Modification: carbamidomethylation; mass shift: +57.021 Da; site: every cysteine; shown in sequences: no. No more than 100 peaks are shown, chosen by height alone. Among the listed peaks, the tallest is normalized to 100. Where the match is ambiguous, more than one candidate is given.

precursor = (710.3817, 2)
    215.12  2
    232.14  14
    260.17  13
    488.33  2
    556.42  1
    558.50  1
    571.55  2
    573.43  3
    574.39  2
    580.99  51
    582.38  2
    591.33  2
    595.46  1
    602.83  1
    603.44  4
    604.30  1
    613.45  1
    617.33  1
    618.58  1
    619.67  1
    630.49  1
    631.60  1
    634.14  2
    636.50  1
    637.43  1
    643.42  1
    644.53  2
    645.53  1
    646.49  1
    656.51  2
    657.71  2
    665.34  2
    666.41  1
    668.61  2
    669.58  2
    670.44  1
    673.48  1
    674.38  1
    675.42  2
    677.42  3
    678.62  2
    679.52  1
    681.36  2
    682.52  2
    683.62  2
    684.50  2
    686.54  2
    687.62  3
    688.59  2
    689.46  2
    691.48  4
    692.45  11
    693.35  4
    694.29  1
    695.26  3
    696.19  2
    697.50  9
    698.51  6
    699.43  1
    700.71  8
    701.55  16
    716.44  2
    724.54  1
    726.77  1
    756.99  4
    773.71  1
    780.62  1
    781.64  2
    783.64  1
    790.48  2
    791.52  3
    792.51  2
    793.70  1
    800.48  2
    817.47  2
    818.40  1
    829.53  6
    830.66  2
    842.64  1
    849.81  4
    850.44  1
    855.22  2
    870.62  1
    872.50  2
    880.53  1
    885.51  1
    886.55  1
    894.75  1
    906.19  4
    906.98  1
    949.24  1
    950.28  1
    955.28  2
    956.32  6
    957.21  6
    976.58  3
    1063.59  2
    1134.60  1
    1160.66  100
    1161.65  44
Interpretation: CVPSFLIDVLEK (confidence 99%)
PTMs: only the fixed ones; Calculated mass: 1418.7479 Da; Explained intensity: 58%; Bond coverage: 6 of 11; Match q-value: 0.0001; Neutral mass: 1418.749 Da; Order not fixed by the main ion series: C1-V2, P3-S4, V9-K12
Explained peaks:
y4+	488.33
y5+	603.44
y6+	716.44
y7+	829.53
y8+	976.58
y10+	1160.66
y10++	580.99
b2+	260.17
b7+	817.47
a2+	232.14
precursor-H2O++	701.55
y5+ iso1	604.30
b7+ iso1	818.40
y7+ iso1	830.66
y10+ iso1	1161.65

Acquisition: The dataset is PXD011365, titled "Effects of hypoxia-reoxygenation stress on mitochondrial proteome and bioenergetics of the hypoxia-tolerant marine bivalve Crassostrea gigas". The sample derives from Magallana gigas. Experimental condition: material: gill mitochondria; extract: phosphoprotein-enriched mitochondrial proteins. Protease: trypsin. Fragment m/z values are accurate only to about 0.5.